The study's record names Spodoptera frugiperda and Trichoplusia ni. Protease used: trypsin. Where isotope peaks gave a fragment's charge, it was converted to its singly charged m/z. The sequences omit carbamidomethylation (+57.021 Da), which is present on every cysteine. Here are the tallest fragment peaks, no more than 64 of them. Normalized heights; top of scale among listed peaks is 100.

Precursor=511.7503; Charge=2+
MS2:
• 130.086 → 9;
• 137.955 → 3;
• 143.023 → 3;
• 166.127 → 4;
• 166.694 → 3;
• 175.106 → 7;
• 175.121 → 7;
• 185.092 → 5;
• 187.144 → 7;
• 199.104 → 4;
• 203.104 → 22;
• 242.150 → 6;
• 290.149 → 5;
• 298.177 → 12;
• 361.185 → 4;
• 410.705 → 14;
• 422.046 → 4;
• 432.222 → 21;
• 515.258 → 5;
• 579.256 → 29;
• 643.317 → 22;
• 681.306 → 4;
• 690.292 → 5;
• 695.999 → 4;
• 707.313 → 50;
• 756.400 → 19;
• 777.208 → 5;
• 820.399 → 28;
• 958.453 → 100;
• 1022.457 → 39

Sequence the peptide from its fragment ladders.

The neutral mass calculated from the precursor m/z 511.7503 and charge 2+ is 1021.486 Da.

Take water plus a proton (19.018) as the start and read the y series from the C-terminus:
y1 175.121: +156.103 = R
y2 290.149: +115.028 = D
y3 361.185: +71.036 = A
y4 432.222: +71.037 = A
y5 579.256: +147.034 = M(+15.99)
y6 707.313: +128.057 = Q
y7 820.399: +113.086 = L/I
Difference between MH+ and the last y ion: 202.09 = a gap (could be A + M, or T + T, in either order)

That gives (202.09 Da)LQM[Oxidation]AADR; these steps do not settle the rest. L is written for L/I.

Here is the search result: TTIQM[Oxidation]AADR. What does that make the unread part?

202.09 Da is TT, whose residues add up to 202.095.
The whole peptide comes to 1021.486 Da, against 1021.486 measured.

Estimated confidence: near certain, 99%
Assigned peaks: 175.106 (a2) | 175.121 (y1) | 185.092 (b2-H2O) | 203.104 (b2) | 242.150 (IQ internal) | 290.149 (y2) | 298.177 (b3-H2O) | 361.185 (y3) | 410.705 (y7(2+)) | 432.222 (y4) | 515.258 (y5-CH4SO) | 579.256 (y5) | 643.317 (y6-CH4SO) | 690.292 (y6-NH3) | 707.313 (y6) | 756.400 (y7-CH4SO) | 820.399 (y7)